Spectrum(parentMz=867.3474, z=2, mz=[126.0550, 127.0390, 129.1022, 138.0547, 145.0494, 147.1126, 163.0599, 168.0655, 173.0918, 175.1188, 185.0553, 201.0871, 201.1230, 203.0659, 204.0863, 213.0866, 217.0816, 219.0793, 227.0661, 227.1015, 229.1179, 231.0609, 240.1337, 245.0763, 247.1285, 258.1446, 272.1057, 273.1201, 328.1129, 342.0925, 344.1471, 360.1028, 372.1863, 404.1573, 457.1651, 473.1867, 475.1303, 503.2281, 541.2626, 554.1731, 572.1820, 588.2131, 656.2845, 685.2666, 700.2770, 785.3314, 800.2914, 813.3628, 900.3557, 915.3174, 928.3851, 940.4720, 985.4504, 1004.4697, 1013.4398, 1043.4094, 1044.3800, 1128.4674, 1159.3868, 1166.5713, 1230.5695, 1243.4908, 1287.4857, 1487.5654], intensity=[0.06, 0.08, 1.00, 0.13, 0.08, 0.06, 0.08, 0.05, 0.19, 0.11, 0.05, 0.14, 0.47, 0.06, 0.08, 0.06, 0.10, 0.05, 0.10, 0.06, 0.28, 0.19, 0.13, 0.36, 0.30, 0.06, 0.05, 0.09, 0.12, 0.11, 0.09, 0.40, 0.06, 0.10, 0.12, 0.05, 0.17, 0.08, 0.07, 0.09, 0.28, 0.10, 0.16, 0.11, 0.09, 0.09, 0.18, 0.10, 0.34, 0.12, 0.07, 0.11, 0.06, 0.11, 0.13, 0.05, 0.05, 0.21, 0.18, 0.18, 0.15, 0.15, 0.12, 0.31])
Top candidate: AEKPDDEDLDDEDLD
ID confidence: high
Chemical formula: C69H104N16O36; Error: +0.2 ppm; Bond coverage: 9 of 14; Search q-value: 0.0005; From protein: Calreticulin (LOC118281274, A0A2H1WNA6); Position in protein: 370-384; Species: Spodoptera frugiperda; Peptide ends: one end was not made by the enzyme; Residues whose order the peaks leave open: A1-E2, K3-D5, E12-D13, L14-D15
Matched peaks:
173.0918 a_2+
201.0871 b_2+
229.1179 y_2-H2O+
247.1285 y_2+
328.1129 internal-PDD
342.0925 internal-DDE-H2O
344.1471 y_3-H2O+
360.1028 internal-DDE
473.1867 y_4-H2O+
475.1303 internal-DDED
541.2626 b_5+
572.1820 internal-PDDED
588.2131 y_5-H2O+
656.2845 b_6+
685.2666 internal-PDDEDL
785.3314 b_7+
900.3557 b_8+
985.4504 a_9+
1013.4398 b_9+
1128.4674 b_10+
1243.4908 b_11+
1487.5654 b_13+

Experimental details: Species in the dataset: Spodoptera frugiperda and Trichoplusia ni. Recorded for this sample: strain: Sf21; material: cells; extract: tryptic peptides, high pH reversed-phase prefractionated; method: MaxQuant Andromeda peak list, HCD FTMS. Enzymatic digestion was performed using trypsin. Multiply charged fragments may be listed at their singly charged m/z, since the data were charge-deconvoluted.